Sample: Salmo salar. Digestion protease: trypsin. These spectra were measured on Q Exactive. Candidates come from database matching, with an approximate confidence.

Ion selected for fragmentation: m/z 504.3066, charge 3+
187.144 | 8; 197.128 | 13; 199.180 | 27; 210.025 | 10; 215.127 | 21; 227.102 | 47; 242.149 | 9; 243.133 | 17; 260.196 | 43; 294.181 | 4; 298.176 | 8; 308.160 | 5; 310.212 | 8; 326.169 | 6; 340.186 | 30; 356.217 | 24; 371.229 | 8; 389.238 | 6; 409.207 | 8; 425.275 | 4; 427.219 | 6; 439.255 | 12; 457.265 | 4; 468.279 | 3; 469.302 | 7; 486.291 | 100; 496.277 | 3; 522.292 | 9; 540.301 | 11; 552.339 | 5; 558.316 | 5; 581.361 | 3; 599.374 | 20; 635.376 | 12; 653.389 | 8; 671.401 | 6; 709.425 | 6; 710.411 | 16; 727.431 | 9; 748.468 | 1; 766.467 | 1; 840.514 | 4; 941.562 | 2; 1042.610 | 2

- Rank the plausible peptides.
  1. LLEITTLQIPEIK, 0.98

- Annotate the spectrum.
    199.18 a2
  227.10 int. PE
  242.15 int. LQ
  243.13 int. LE
  260.20 y2
  340.19 int. IPE
  356.22 b3
  371.23 y3-H2O
  389.24 y3
  457.27 int. LEIT
  468.28 y4-H2O
  469.30 b4
  486.29 y4
  552.34 b5-H2O
  581.36 y5-H2O
  599.37 y5
  653.39 b6-H2O
  671.40 b6
  709.43 y6-H2O
  710.41 y6-NH3
  727.43 y6
  766.47 b7-H2O
  840.51 y7
  941.56 y8
  1042.61 y9

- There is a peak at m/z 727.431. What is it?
  That's y6 at m/z 727.431, in other words the last 6 residues (QIPEIK), charge 1+.

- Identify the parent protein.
  Apolipoprotein B-100 isoform X1 (apobb.1, A0A1S3M8X5), residues 2571 to 2583.

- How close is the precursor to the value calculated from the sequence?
  Theory gives m/z 504.3079; the error is then -2.5 ppm.

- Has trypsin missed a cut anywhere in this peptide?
  Zero.